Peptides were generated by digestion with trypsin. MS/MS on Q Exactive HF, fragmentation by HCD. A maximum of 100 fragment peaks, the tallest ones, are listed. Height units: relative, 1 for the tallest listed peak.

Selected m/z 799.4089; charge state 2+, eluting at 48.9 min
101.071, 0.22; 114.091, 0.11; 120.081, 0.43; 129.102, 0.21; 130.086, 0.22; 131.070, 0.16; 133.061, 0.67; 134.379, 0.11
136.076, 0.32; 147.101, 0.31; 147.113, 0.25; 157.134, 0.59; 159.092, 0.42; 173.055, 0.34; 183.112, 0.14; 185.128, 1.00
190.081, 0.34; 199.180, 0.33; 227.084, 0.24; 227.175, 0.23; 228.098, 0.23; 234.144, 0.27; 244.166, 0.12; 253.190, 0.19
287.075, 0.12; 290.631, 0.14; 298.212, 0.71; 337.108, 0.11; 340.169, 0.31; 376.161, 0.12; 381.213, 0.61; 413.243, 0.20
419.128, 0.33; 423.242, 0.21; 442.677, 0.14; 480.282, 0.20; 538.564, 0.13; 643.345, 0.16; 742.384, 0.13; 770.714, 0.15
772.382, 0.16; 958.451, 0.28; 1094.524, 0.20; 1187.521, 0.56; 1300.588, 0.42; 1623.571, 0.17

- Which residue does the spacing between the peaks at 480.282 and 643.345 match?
  Gap of 163.063 observed, consistent with residue mass 163.063 for tyrosine (Y).

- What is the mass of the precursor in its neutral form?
  1596.803 Da; that is (m/z − 1.00728) times 2.

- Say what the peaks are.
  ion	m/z
b2	185.13
b3	298.21
y3	381.21
a2	157.13
y10	1187.52
Imm-F	120.08
internal IL-CO	199.18
Imm-Y	136.08
y8	958.45
y2	234.14
y1	147.11
internal IL	227.18
y1-NH3	130.09
y1-H2O	129.10
y4	480.28
y5	643.35
y6	772.38

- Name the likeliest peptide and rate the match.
  LAILDNGEEYVFSK
Estimated probability: 0.99
Close rivals: none found

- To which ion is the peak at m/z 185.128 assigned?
  m/z 185.128 is b2: the first 2 residues (LA), charge 1+.

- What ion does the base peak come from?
  The peak at m/z 185.128 is the ion b2, which here means the first 2 residues (LA), charge 1+.